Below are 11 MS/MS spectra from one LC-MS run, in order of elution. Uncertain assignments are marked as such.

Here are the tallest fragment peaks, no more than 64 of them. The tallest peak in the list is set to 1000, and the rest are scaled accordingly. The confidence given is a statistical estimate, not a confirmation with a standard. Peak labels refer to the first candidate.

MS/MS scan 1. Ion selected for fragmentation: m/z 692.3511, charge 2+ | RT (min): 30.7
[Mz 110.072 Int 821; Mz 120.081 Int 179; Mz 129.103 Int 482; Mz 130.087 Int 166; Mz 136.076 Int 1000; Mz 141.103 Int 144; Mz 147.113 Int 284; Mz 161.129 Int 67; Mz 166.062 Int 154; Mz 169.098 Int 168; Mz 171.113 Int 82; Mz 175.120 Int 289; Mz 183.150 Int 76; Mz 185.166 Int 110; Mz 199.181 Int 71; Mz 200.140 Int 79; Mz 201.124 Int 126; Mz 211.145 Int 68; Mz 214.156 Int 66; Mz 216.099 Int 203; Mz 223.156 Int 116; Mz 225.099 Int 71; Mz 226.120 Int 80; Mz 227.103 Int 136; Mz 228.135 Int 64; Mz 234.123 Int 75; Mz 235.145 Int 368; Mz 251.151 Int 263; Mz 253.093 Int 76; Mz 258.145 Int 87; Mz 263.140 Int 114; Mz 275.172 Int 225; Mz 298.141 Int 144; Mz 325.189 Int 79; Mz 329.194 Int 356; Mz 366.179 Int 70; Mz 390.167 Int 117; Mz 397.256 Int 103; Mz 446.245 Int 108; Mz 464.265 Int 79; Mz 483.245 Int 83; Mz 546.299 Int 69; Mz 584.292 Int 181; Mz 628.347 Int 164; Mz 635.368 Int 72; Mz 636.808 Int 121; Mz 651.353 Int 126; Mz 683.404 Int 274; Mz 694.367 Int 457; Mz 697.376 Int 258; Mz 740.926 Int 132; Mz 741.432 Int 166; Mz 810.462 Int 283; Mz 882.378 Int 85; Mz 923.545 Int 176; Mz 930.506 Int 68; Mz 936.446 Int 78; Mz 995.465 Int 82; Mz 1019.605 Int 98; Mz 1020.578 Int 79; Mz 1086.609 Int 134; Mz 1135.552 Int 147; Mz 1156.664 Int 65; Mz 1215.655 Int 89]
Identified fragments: 120.081 (imm F); 175.120 (y1); 464.265 (y4); 936.446 (y8)
Best match: KTFAEEVN(deam)AAFR, probability 0.45

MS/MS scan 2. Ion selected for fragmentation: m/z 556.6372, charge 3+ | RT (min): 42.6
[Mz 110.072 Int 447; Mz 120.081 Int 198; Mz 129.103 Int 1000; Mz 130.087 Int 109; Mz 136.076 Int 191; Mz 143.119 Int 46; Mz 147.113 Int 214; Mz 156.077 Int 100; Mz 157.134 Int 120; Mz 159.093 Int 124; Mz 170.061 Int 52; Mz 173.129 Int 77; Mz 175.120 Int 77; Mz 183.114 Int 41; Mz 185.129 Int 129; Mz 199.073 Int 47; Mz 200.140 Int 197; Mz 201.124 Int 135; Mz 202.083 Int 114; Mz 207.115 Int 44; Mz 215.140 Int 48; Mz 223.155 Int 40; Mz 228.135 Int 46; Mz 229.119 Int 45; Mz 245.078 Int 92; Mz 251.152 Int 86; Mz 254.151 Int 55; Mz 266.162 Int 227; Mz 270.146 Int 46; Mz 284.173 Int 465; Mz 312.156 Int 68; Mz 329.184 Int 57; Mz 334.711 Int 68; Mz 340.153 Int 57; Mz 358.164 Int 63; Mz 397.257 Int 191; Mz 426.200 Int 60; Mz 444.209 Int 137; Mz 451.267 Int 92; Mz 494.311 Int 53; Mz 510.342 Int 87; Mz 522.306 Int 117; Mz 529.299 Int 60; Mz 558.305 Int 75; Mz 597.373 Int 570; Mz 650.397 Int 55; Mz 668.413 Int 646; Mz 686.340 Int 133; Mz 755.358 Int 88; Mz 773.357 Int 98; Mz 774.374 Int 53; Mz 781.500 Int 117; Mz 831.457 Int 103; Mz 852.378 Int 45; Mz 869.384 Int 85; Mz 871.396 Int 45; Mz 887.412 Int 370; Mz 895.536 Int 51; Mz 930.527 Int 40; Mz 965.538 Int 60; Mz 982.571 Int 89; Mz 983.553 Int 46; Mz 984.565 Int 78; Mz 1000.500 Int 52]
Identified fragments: none made
Best match: unidentified

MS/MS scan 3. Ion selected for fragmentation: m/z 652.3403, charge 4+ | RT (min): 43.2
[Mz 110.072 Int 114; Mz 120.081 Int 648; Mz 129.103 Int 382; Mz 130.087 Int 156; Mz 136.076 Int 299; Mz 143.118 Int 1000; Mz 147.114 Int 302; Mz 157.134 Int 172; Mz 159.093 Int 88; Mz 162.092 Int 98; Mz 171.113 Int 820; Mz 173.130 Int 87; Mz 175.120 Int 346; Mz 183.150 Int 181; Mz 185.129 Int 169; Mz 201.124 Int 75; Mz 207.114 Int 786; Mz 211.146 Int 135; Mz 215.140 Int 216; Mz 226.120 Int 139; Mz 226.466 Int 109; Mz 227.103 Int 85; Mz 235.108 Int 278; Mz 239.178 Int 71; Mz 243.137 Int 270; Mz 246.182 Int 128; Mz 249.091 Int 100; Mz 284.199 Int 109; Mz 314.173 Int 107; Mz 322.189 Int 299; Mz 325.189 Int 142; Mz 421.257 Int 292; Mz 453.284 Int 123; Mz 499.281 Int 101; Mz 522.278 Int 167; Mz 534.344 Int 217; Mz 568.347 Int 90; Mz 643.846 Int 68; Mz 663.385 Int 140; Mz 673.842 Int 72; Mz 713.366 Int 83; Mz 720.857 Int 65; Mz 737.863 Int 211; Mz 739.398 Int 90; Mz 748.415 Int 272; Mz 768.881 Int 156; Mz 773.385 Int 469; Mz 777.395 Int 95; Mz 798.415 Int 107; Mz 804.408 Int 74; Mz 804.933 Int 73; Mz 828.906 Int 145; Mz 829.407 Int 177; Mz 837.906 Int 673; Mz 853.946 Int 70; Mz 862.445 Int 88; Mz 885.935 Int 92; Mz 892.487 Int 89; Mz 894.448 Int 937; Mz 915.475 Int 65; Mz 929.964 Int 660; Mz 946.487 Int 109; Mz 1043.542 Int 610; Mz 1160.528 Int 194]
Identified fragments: 110.072 (imm H); 120.081 (imm F); 129.103 (y1-H2O); 130.087 (y1-NH3); 136.076 (imm Y); 147.114 (y1); 207.114 (a2); 235.108 (b2); 325.189 (internal PIN); 453.284 (internal PINK); 499.281 (y14^3+); 522.278 (y10^2+); 739.398 (y14-H2O^2+); 748.415 (y14^2+); 946.487 (y9); 1043.542 (y10)
Best match: FSLN(deam)GVDYTLPINKPPNSLHGGHK, probability 0.60

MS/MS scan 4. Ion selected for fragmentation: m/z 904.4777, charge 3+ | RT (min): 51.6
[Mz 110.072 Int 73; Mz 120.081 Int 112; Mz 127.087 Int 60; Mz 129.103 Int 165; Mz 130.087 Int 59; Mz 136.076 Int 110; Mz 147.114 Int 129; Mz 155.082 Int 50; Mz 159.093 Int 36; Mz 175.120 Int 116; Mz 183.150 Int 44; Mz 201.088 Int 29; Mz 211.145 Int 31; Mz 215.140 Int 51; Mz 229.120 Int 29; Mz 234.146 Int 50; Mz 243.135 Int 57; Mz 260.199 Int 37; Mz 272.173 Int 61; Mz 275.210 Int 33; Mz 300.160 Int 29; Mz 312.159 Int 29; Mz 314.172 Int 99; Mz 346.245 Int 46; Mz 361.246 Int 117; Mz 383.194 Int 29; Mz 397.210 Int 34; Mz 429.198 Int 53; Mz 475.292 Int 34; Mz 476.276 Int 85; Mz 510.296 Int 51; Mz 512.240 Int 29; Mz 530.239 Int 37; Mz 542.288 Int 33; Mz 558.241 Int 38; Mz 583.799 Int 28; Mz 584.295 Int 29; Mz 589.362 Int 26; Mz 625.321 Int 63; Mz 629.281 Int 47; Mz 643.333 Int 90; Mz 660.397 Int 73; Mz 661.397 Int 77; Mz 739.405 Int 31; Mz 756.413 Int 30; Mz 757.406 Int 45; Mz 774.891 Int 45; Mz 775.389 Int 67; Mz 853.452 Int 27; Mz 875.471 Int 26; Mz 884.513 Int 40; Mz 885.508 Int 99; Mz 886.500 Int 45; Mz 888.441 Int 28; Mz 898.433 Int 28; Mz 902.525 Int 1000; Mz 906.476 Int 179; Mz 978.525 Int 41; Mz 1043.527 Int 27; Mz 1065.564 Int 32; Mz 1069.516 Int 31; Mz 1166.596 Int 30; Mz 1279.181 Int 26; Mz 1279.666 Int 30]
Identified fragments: 127.087 (a2); 129.103 (y1-H2O); 130.087 (y1-NH3); 136.076 (imm Y); 147.114 (y1); 155.082 (b2); 234.146 (y2); 397.210 (y3); 510.296 (y4); 978.525 (y9); 1043.527 (b21-NH3^2+); 1065.564 (y10); 1279.181 (y24^2+)
Best match: GPGPLDEEGNRKPLSVSPGNTVLYSK, probability 0.55; else GPGPIDEEGNRKPLSVSPGNTVLYSK, probability 0.30
These differ only by I and L, which have the same mass.

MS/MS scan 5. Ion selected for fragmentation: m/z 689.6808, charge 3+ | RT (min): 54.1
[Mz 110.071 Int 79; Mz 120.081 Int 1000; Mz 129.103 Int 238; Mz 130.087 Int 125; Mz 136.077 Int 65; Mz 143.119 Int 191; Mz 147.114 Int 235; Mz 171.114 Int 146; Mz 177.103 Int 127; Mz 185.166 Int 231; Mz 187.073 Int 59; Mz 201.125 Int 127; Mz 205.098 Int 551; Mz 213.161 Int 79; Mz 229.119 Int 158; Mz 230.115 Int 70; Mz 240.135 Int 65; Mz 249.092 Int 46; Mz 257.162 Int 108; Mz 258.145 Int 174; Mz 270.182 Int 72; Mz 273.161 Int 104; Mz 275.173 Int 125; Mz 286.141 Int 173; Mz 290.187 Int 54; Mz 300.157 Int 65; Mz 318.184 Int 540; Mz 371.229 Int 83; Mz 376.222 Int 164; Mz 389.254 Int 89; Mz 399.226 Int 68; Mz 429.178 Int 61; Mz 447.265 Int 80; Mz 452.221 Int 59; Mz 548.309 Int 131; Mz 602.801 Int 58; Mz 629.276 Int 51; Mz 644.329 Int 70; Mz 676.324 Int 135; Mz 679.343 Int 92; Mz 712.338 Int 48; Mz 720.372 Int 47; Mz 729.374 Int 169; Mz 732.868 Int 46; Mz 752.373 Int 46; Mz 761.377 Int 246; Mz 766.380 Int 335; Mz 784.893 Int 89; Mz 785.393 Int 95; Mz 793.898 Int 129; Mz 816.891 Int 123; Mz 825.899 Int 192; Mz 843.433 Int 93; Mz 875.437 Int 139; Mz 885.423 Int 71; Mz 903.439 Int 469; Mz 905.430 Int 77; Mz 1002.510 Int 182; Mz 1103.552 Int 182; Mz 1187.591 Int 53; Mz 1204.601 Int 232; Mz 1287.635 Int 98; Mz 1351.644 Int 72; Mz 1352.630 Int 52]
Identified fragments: 110.071 (imm H); 120.081 (imm F); 129.103 (y1-H2O); 130.087 (y1-NH3); 143.119 (internal GI-CO); 147.114 (y1); 171.114 (internal GI); 177.103 (a2); 185.166 (internal IV-CO); 187.073 (internal EG); 201.125 (internal TV); 205.098 (b2); 213.161 (internal IV); 229.119 (internal VE); 230.115 (internal TQ); 249.092 (internal M(ox)T); 257.162 (y2-H2O); 258.145 (y2-NH3); 270.182 (internal GIV); 275.173 (y2); 286.141 (internal VEG); 290.187 (a3); 300.157 (internal EGL); 318.184 (b3); 376.222 (y3); 399.226 (internal GIVE); 452.221 (y8^2+); 548.309 (y5); 602.801 (y11^2+); 644.329 (y12-CH4SO^2+); 676.324 (y12^2+); 679.343 (y6); 729.374 (y14-CH4SO^2+); 732.868 (y13^2+); 752.373 (y14-H2O^2+); 761.377 (y14^2+); 766.380 (y7); 793.898 (y15-CH4SO^2+); 816.891 (y15-H2O^2+); 825.899 (y15^2+); 843.433 (y16-CH4SO^2+); 875.437 (y16^2+); 885.423 (y8-H2O); 903.439 (y8); 1002.510 (y9); 1103.552 (y10); 1187.591 (y11-NH3); 1204.601 (y11); 1287.635 (y12-CH4SO); 1351.644 (y12)
Best match: FGIVEGLM(ox)TTVHSMTATQK, probability 0.99
Share of listed intensity explained: 89%; Cleavages seen: 16 of 18; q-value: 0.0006; Order taken from the database: F1-G2, T15-A16

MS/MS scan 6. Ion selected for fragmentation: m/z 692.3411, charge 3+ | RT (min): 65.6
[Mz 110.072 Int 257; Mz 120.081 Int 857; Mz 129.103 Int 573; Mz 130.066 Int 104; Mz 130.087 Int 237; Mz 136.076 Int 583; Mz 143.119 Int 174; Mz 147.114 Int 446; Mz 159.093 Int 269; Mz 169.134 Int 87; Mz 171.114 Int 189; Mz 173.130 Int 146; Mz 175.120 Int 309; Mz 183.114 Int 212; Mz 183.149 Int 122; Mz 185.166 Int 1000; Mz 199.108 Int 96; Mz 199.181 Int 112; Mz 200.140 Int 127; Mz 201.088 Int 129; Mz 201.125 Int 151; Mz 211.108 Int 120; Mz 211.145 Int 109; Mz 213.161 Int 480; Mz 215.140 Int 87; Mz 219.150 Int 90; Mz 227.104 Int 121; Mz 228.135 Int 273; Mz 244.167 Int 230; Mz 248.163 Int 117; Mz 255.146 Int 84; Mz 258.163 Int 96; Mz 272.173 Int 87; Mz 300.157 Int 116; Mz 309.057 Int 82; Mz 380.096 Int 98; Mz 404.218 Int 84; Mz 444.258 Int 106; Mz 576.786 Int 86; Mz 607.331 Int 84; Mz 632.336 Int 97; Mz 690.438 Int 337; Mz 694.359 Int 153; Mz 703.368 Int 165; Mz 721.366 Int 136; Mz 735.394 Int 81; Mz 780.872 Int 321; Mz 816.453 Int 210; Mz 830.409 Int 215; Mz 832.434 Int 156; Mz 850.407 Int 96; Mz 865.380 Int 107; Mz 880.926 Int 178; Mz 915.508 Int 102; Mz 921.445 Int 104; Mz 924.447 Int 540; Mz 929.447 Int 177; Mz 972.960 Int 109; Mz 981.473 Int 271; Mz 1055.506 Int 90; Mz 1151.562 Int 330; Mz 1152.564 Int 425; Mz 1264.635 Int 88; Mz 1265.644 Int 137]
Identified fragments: 120.081 (imm F); 136.076 (imm Y); 175.120 (y1); 200.140 (a2); 211.108 (b2-NH3); 228.135 (b2); 255.146 (y2-NH3); 272.173 (y2); 300.157 (internal VAE); 444.258 (y4); 721.366 (y6); 780.872 (y13^2+); 830.409 (y14^2+); 850.407 (y7); 880.926 (y15^2+); 921.445 (y8); 924.447 (y16^2+); 972.960 (y17-NH3^2+); 981.473 (y17^2+); 1055.506 (b9)
Best match: LNSTVLEEFVAENYTAPR + a sodium ion in place of a proton (+21.982 Da) (site open), probability 0.90

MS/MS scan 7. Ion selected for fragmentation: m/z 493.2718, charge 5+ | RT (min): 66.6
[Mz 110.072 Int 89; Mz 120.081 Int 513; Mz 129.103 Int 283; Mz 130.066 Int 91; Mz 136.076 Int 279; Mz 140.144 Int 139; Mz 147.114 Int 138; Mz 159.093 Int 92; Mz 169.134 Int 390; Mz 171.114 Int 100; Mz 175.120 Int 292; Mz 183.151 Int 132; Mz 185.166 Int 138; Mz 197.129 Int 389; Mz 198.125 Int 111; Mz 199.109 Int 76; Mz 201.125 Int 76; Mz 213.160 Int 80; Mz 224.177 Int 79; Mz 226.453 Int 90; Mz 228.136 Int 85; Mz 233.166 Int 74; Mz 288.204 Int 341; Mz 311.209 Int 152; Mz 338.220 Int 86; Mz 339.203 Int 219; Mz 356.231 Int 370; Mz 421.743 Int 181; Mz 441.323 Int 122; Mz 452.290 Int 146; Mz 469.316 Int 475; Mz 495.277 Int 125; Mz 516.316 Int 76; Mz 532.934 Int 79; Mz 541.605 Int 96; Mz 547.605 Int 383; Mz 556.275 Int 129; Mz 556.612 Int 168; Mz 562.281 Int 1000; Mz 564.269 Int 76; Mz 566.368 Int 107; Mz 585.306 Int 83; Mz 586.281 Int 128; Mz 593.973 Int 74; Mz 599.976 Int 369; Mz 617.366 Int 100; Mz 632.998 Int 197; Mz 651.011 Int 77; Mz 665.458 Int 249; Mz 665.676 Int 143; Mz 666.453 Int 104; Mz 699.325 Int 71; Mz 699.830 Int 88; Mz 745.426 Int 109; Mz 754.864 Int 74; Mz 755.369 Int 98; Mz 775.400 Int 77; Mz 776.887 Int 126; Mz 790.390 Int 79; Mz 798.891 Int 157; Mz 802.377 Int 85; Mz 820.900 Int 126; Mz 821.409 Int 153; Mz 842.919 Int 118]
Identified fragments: none made
Best match: none found

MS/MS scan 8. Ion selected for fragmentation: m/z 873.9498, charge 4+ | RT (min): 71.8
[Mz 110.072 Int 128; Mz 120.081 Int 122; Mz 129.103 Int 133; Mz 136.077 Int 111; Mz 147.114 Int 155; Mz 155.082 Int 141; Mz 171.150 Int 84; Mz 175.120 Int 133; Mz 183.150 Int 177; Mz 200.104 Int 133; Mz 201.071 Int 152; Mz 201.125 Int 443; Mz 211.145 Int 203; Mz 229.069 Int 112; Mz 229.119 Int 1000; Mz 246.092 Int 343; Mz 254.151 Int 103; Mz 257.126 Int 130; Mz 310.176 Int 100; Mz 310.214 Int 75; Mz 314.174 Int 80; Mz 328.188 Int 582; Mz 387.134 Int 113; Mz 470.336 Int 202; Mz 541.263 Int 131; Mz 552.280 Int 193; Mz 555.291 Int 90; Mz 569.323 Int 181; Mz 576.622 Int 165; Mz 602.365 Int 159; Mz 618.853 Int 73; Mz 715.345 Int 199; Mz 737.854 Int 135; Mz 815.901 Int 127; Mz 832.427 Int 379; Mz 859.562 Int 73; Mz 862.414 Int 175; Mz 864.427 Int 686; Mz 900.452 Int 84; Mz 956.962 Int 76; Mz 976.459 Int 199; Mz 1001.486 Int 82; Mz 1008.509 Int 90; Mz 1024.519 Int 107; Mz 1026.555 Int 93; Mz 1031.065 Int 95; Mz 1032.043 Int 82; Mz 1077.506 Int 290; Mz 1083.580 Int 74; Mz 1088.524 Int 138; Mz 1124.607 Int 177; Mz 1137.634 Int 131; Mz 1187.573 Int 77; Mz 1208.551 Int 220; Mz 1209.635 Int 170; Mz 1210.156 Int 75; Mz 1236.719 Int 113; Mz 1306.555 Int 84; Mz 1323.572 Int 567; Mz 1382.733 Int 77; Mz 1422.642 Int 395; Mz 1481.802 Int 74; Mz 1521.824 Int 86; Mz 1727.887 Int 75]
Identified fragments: 110.072 (imm H); 136.077 (imm Y); 175.120 (y1); 229.069 (b2-NH3); 246.092 (b2); 254.151 (internal PGV); 310.214 (internal PLV); 314.174 (internal DVV); 541.263 (internal PGVTAD); 555.291 (b5); 576.622 (y17^3+); 602.365 (y6); 737.854 (y14^2+); 815.901 (y16^2+); 864.427 (y8); 956.962 (y19^2+); 1001.486 (y9); 1024.519 (y10-CH4SO); 1088.524 (y10); 1187.573 (y11); 1382.733 (b12); 1481.802 (b13)
Best match: MNPLVSVLHLYDVVNAPGVTADVSHM(ox)DTGAVVR, probability 0.30; else MNPLVSVLHLYDVVNAPGVTADVSH(ox)MDTGAVVR, probability 0.10
Localization is not certain.

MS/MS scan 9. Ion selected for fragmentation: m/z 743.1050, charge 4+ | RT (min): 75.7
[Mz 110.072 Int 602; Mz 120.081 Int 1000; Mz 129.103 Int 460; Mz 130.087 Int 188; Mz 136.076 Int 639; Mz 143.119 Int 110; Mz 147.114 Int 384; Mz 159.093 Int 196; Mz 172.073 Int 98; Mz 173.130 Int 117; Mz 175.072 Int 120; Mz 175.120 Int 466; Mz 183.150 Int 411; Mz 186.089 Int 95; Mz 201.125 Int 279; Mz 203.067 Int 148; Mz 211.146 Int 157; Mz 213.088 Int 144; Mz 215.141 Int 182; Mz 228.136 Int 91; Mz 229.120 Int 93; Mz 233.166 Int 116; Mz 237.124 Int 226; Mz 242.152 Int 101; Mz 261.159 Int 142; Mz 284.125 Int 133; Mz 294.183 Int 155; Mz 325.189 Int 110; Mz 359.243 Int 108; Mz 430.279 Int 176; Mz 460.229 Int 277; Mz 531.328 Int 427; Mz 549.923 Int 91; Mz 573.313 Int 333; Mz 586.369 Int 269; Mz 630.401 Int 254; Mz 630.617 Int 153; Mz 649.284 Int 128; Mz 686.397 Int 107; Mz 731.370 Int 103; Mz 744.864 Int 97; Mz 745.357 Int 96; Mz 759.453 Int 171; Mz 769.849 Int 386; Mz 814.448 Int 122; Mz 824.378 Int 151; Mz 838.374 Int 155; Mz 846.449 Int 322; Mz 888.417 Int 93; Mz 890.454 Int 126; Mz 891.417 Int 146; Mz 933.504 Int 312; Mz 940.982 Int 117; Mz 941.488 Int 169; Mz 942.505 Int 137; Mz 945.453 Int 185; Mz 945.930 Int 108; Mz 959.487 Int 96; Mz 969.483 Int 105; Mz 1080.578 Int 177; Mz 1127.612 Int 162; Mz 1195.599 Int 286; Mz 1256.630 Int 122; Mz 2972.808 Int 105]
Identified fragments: 110.072 (imm H); 120.081 (imm F); 136.076 (imm Y); 172.073 (b2); 175.120 (y1); 359.243 (y3); 430.279 (y4); 531.328 (y5); 630.401 (y6); 759.453 (y7); 838.374 (b15^2+); 933.504 (y9); 1080.578 (y10); 1195.599 (y11)
Best match: NGNEYLINLIDSPGHVDFSSEVTAALR, carrying a potassium ion in place of a proton (+37.956 Da) at an undetermined site, probability 0.40

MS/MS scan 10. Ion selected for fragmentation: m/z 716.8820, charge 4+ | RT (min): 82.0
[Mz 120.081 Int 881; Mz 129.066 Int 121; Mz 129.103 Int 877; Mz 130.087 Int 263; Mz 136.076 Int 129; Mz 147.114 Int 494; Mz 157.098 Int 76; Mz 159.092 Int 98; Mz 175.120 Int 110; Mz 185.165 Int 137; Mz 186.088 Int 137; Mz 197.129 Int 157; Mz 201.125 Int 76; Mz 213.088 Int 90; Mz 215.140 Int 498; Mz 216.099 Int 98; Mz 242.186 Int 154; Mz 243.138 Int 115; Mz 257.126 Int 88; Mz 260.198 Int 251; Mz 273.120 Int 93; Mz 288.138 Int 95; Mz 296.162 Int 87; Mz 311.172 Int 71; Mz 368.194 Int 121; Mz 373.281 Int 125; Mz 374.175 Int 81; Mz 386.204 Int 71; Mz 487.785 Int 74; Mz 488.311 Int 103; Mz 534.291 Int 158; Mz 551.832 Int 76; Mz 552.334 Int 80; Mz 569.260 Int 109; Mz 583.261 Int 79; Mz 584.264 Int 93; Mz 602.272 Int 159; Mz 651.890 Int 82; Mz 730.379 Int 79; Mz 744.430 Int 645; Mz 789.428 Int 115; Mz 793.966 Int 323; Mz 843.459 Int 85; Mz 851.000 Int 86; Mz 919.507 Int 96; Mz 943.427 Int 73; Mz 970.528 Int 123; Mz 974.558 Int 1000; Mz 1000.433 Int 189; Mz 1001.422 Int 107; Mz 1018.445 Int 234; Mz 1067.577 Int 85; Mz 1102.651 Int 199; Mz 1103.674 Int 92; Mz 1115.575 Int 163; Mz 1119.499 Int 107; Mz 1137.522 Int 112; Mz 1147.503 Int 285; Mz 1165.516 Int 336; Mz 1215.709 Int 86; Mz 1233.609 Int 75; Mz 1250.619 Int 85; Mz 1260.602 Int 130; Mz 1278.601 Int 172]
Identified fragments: 120.081 (imm F); 129.066 (internal GA); 129.103 (y1-H2O); 130.087 (y1-NH3); 147.114 (y1); 157.098 (internal VG); 186.088 (internal GGA); 201.125 (internal SL); 215.140 (a2); 216.099 (internal GAS); 242.186 (y2-H2O); 243.138 (b2); 260.198 (y2); 273.120 (internal GGAS); 296.162 (b3-H2O); 368.194 (internal AAQP); 373.281 (y3); 374.175 (internal PEF); 487.785 (y8^2+); 488.311 (y4); 551.832 (y9^2+); 552.334 (y9^2+ iso1); 651.890 (y11^2+); 744.430 (y14^2+); 793.966 (y15^2+); 943.427 (b9-H2O); 974.558 (y8); 1000.433 (b10-H2O); 1001.422 (b10-NH3); 1018.445 (b10); 1102.651 (y9); 1137.522 (a11); 1147.503 (b11-H2O); 1165.516 (b11); 1260.602 (b12-H2O); 1278.601 (b12)
Best match: ELAAQPDVDGFLVGGASLKPEFIDIIK plus a sodium ion in place of a proton (+21.982 Da), site not determined, probability 0.40

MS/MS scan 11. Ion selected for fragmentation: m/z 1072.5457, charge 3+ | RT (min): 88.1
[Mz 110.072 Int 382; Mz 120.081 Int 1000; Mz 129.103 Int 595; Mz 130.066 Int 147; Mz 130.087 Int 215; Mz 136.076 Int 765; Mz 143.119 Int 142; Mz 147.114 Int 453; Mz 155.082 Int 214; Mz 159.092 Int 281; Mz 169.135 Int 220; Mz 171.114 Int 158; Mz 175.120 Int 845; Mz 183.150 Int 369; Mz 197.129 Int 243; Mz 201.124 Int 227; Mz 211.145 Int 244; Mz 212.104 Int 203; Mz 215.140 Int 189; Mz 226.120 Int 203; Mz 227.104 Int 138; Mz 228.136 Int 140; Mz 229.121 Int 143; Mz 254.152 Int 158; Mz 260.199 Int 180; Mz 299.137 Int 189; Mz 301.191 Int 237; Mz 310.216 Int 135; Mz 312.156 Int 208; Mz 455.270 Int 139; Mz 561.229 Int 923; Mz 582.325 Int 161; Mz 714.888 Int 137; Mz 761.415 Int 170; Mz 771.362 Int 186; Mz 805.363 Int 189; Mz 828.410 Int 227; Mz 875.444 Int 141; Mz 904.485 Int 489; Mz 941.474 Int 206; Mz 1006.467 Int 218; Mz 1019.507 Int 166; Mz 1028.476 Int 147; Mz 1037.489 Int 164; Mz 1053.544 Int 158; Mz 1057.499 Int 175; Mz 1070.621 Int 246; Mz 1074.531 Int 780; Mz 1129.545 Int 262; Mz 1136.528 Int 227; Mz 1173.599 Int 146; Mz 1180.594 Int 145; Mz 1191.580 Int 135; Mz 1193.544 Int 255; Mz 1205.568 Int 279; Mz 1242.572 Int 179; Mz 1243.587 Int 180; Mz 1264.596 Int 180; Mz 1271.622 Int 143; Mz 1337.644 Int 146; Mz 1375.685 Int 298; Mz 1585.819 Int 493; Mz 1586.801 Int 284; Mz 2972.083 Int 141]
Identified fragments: 120.081 (imm F); 129.103 (y1-H2O); 130.087 (y1-NH3); 136.076 (imm Y); 147.114 (y1); 183.150 (a2); 211.145 (b2); 212.104 (internal PGG); 260.199 (y2); 904.485 (y8); 1019.507 (y9); 1205.568 (y11); 1375.685 (y13); 1585.819 (y15)
Best match: PLGEGLDKIYPGGAFDPLGLADDPEAFAELK, probability 0.90
Share of listed intensity explained: 34%; Cleavages seen: 8 of 30; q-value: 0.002; Order taken from the database: P1-L2, G3-D16, P17-L18, G19-L20, A21-D22, P24-E29

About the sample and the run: Protein digestion was performed with trypsin. The peptide ions were fragmented by HCD.